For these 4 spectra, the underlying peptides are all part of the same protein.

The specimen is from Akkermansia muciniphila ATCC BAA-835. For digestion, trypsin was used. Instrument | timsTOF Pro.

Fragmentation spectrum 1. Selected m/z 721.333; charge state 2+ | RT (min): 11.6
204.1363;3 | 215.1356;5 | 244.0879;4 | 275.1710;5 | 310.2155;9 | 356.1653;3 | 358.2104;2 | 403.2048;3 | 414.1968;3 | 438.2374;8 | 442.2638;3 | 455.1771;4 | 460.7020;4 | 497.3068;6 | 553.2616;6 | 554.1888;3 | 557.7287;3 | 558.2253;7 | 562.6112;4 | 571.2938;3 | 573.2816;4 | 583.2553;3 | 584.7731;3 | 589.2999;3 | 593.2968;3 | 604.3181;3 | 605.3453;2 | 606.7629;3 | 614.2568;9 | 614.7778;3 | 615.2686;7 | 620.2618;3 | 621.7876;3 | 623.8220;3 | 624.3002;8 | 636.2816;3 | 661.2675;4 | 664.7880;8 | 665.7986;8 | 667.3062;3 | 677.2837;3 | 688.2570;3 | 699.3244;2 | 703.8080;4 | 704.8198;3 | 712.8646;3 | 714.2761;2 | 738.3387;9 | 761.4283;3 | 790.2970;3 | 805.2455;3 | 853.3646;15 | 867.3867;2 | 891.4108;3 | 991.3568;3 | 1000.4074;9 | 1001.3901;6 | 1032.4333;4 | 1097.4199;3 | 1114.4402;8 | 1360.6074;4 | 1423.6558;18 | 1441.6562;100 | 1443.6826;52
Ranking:
- LTINM[+15.9949]DNADYAGK 99%
What each peak is:
| m/z | ion |
|---|---|
| 204.1363 | y2+ |
| 275.1710 | y3+ |
| 438.2374 | y4+ |
| 553.2616 | y5+ |
| 624.3002 | y6+ |
| 738.3387 | y7+ |
| 853.3646 | y8+ |
| 1000.4074 | y9+ |
| 1114.4402 | y10+ |
| 557.7287 | y10++ |
| 664.7880 | y12++ |
| 215.1356 | b2+ |
| 442.2638 | b4+ |
| 589.2999 | b5+ |
| 1097.4199 | y10-NH3+ |
| 310.2155 | b3-H2O+ |
| 571.2938 | b5-H2O+ |
| 1441.6562 | precursor+ |

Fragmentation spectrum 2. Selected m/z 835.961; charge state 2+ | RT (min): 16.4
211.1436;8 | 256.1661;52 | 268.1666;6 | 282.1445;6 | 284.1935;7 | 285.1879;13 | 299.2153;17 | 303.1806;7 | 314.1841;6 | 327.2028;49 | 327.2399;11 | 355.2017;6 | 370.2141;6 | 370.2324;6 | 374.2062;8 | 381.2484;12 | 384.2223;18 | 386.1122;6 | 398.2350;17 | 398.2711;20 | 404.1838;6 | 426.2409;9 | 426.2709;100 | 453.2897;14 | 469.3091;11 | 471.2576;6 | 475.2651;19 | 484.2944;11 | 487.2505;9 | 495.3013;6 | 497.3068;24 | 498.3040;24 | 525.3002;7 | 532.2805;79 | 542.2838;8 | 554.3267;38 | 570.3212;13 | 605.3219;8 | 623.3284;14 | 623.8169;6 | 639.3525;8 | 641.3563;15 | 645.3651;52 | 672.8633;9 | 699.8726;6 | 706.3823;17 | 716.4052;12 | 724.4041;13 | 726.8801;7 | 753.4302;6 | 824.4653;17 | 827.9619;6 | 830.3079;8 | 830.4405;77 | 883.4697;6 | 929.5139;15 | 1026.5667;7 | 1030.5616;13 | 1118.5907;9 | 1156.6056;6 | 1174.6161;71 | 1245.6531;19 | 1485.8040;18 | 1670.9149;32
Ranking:
- ALAAVAGSTVNALGTAQR 99%
What each peak is:
| m/z | ion |
|---|---|
| 303.1806 | y2+ |
| 475.2651 | y4+ |
| 532.2805 | y5+ |
| 645.3651 | y6+ |
| 716.4052 | y7+ |
| 830.4405 | y8+ |
| 929.5139 | y9+ |
| 1030.5616 | y10+ |
| 1174.6161 | y12+ |
| 1245.6531 | y13+ |
| 623.3284 | y13++ |
| 672.8633 | y14++ |
| 256.1661 | b3+ |
| 327.2028 | b4+ |
| 426.2709 | b5+ |
| 497.3068 | b6+ |
| 554.3267 | b7+ |
| 641.3563 | b8+ |
| 1026.5667 | b12+ |
| 1156.6056 | y12-H2O+ |
| 699.8726 | y15-NH3++ |
| 724.4041 | b9-H2O+ |
| 469.3091 | a6+ |
| 1670.9149 | precursor+ |

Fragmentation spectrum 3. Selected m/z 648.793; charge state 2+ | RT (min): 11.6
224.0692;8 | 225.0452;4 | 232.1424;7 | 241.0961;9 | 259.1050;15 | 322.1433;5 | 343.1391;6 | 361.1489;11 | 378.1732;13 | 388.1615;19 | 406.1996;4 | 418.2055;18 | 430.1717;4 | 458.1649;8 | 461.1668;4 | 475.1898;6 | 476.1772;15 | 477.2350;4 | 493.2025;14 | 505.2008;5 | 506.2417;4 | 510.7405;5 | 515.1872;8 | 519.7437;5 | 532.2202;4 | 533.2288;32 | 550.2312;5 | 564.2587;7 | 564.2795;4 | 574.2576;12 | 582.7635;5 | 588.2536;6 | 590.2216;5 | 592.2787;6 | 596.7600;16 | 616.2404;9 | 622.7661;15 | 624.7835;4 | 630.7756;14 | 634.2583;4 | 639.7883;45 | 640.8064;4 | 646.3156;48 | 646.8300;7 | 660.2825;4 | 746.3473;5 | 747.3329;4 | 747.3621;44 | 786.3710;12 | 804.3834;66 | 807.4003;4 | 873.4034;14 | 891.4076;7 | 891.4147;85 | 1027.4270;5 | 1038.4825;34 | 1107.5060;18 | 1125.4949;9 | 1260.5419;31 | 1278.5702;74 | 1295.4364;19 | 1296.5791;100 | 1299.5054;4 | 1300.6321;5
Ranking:
- NGSFSGTLDGEGR 99%
What each peak is:
| m/z | ion |
|---|---|
| 232.1424 | y2+ |
| 418.2055 | y4+ |
| 533.2288 | y5+ |
| 646.3156 | y6+ |
| 747.3621 | y7+ |
| 804.3834 | y8+ |
| 891.4147 | y9+ |
| 1038.4825 | y10+ |
| 519.7437 | y10++ |
| 1125.4949 | y11+ |
| 259.1050 | b3+ |
| 493.2025 | b5+ |
| 550.2312 | b6+ |
| 786.3710 | y8-H2O+ |
| 873.4034 | y9-H2O+ |
| 510.7405 | y10-H2O++ |
| 1107.5060 | y11-H2O+ |
| 582.7635 | y12-H2O++ |
| 241.0961 | b3-H2O+ |
| 388.1615 | b4-H2O+ |
| 475.1898 | b5-H2O+ |
| 476.1772 | b5-NH3+ |
| 532.2202 | b6-H2O+ |
| 634.2583 | b7-NH3+ |
| 746.3473 | b8-H2O+ |
| 747.3329 | b8-NH3+ |
| 639.7883 | precursor-H2O++ |
| 1296.5791 | precursor+ |

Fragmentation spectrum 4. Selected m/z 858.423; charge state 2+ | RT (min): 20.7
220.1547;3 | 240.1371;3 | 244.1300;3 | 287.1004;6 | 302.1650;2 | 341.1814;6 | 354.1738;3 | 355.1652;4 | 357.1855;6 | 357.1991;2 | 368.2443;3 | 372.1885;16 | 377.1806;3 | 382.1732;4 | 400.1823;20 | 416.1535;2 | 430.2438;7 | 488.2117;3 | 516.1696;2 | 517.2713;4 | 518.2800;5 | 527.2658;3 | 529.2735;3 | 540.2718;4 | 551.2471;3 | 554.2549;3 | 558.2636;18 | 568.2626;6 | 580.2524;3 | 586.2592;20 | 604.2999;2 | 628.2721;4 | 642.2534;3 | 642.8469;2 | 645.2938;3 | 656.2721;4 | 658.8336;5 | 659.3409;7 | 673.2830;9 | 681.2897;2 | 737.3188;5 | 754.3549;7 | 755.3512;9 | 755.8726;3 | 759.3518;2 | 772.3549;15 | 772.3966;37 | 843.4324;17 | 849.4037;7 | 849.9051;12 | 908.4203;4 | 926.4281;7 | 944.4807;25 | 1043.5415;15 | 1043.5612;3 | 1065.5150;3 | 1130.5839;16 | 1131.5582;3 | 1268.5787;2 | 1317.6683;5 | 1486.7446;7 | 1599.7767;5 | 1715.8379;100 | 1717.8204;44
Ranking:
- GGDGIWSVTAPASSPWK 99%
What each peak is:
| m/z | ion |
|---|---|
| 430.2438 | y3+ |
| 517.2713 | y4+ |
| 604.2999 | y5+ |
| 772.3966 | y7+ |
| 843.4324 | y8+ |
| 944.4807 | y9+ |
| 1043.5612 | y10+ |
| 1130.5839 | y11+ |
| 658.8336 | y12++ |
| 1486.7446 | y14+ |
| 287.1004 | b4+ |
| 400.1823 | b5+ |
| 586.2592 | b6+ |
| 673.2830 | b7+ |
| 772.3549 | b8+ |
| 382.1732 | b5-H2O+ |
| 754.3549 | b8-H2O+ |
| 926.4281 | b10-H2O+ |
| 1268.5787 | b14-H2O+ |
| 372.1885 | a5+ |
| 558.2636 | a6+ |
| 645.2938 | a7+ |
| 849.4037 | precursor-H2O++ |
| 849.9051 | precursor-NH3++ |
| 1715.8379 | precursor+ |
| 341.1814 | internal TAPA |
| 659.3409 | y12++ 13C |

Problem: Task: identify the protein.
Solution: Outer membrane autotransporter barrel domain protein (Amuc_1723, B2UMI5).